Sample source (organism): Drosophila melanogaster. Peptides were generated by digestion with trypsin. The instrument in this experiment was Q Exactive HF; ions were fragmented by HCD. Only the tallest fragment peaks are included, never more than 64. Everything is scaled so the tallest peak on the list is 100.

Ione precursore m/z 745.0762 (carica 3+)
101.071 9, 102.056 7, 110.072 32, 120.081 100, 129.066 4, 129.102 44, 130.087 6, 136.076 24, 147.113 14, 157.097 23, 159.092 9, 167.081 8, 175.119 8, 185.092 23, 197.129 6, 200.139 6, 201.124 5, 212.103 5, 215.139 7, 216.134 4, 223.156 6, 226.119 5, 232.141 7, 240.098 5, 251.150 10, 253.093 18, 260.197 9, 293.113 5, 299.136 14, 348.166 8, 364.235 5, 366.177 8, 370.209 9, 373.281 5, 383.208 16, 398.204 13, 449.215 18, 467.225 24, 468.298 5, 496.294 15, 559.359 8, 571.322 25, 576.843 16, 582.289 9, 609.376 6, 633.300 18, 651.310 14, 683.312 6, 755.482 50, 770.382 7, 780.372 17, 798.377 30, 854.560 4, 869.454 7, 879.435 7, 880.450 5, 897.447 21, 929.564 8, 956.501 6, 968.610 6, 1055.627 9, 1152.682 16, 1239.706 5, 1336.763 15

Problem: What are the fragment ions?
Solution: 147.113 [y1 +K]; 260.197 [y2 +I]; 373.281 [y3 +I]; 559.359 [y4 +W]; 755.482 [y6 +PV]; 1055.627 [y9 +SNV]; 1152.682 [y10 +P]; 576.843 [y10++]; 1239.706 [y11 +S]; 1336.763 [y12 +P]; 253.093 [b2 +HD]; 366.177 [b3 +L]; 467.225 [b4 +T]; 651.310 [b6 +PS]; 798.377 [b7 +F]; 897.447 [b8 +V]; 129.102 [y1-H2O]; 130.087 [y1-NH3]; 348.166 [b3-H2O]; 449.215 [b4-H2O]; 780.372 [b7-H2O]; 879.435 [b8-H2O]; 770.382 [a7]; 869.454 [a8]; 157.097 [PS-CO internal]; 167.081 [PS-H2O internal]; 185.092 [PS internal]; 197.129 [VP internal]; 215.139 [LT internal]; 299.136 [PSN internal]; 383.208 [PVW internal]; 398.204 [PSNV internal]; 496.294 [PVWI internal]; 582.289 [PSPSNV internal]; 609.376 [PVWII internal]; 110.072 [imm. H]; 120.081 [imm. F]; 159.092 [imm. W]

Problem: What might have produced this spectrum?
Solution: HDLTPSFVPSPSNVPVWIIK
Confidence: 99%